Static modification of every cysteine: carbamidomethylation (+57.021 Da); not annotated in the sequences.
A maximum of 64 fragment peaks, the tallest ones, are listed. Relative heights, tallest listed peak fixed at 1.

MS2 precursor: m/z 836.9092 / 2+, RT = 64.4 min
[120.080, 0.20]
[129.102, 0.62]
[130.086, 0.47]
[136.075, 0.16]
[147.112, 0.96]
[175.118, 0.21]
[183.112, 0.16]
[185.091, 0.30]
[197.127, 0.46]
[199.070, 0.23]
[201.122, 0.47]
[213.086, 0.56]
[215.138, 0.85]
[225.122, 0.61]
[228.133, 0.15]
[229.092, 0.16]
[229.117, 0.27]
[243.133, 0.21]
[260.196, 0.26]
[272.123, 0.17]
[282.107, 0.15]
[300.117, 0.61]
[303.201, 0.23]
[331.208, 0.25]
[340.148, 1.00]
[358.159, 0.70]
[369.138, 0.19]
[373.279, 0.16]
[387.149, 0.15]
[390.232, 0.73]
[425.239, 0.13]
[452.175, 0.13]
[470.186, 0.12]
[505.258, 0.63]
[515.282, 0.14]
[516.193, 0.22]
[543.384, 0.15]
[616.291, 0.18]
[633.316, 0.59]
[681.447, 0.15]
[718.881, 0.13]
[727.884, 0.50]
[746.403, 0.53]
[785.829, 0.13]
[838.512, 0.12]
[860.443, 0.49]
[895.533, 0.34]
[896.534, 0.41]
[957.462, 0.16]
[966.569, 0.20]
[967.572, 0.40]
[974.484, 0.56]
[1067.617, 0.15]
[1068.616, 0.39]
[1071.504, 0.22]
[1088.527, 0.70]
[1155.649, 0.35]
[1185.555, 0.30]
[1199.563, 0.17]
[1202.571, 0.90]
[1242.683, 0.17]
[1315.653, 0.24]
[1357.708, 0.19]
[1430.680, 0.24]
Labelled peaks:
m/z 147.112: y1
m/z 303.201: y3
m/z 390.232: y4
m/z 505.258: y5
m/z 633.316: y6
m/z 746.403: y7
m/z 860.443: y8
m/z 974.484: y9
m/z 1088.527: y10
m/z 1202.571: y11
m/z 1315.653: y12
m/z 1430.680: y13
m/z 243.133: b2
m/z 358.159: b3
m/z 129.102: y1-H2O
m/z 130.086: y1-NH3
m/z 616.291: y6-NH3
m/z 957.462: y9-NH3
m/z 1071.504: y10-NH3
m/z 225.122: b2-H2O
m/z 340.148: b3-H2O
m/z 215.138: a2
m/z 201.122: LD-CO internal
m/z 228.133: LN internal
m/z 229.092: NN internal
m/z 229.117: LD internal
Ranking:
- ELDLNNNNLQDSGVK (fair, 65%)
- ELDLGGNNNLQDSGVK (speculative, 30%)
Different peptides fit this precursor.

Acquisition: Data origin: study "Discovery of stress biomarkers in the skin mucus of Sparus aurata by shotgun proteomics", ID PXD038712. The sample comes from Sparus aurata. Recorded for this sample: material: skin mucus; treatment: hypoxia. Digest: trypsin. Instrument: Q Exactive.